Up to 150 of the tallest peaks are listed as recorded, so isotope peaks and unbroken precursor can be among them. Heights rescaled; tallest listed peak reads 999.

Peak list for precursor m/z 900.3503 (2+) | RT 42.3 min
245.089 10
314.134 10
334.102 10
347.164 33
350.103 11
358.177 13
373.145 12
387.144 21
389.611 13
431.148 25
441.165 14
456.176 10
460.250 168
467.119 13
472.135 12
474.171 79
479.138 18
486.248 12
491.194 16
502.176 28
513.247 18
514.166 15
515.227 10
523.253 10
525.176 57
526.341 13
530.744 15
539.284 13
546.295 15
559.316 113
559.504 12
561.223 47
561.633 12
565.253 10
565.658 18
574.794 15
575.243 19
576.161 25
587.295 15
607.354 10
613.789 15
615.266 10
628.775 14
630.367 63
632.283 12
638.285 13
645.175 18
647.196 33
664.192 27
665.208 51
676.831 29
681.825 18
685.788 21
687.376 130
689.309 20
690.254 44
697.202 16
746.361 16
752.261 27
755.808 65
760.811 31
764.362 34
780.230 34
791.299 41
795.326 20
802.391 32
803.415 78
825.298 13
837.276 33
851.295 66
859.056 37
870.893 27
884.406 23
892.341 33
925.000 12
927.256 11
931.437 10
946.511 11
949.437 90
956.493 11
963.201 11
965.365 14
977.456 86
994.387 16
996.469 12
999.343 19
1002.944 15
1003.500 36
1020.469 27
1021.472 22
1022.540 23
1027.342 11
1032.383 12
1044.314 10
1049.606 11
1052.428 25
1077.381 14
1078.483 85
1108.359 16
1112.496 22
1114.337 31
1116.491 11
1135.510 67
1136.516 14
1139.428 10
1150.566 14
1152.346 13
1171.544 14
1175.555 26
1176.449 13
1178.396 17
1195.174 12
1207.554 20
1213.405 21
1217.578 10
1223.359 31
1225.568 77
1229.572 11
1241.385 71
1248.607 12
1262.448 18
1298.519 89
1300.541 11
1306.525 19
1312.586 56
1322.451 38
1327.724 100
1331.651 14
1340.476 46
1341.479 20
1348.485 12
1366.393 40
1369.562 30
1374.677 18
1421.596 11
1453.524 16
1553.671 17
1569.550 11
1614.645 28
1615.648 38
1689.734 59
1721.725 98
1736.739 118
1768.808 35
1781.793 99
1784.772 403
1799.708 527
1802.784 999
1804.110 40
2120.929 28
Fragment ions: internal-DAM[+15.9949] at 334.102; y3 at 347.164; b4 at 431.148; y4 at 460.250; internal-EDAM[+31.9898] at 479.138; b5 at 502.176; y5 at 559.316; y6 at 630.367; b6-H2O at 647.196; b6 at 665.208; y7 at 687.376; b7 at 780.230; y8 at 802.391; y9-H2O at 931.437; y9 at 949.437; y10 at 1020.469; y10 isotope at 1021.472; y11 at 1135.510; y11 isotope at 1136.516; b11-H2O at 1152.346; b12-H2O at 1223.359; b12 at 1241.385; y12 at 1298.519; b13-H2O at 1322.451; b13 at 1340.476; b13 isotope at 1341.479; y13 at 1369.562; b14 at 1453.524; precursor at 1799.708
Putative peptide: DAEDAM[+31.9898]DAM[+15.9949]DGAVLDGR
Estimated confidence: probable
Elemental formula: C68H110N20O33S2 | Error: -6.9 ppm | Species: Homo sapiens | Observed mass: 1798.686 Da | Residues the ladder does not order: D1-D4, D15-R17

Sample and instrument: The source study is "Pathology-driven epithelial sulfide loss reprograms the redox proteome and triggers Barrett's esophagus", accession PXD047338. The biological source of the sample is Homo sapiens. Experimental condition: material: esophageal biopsy. The protease used was trypsin. For these measurements the instrument was timsTOF Pro 2.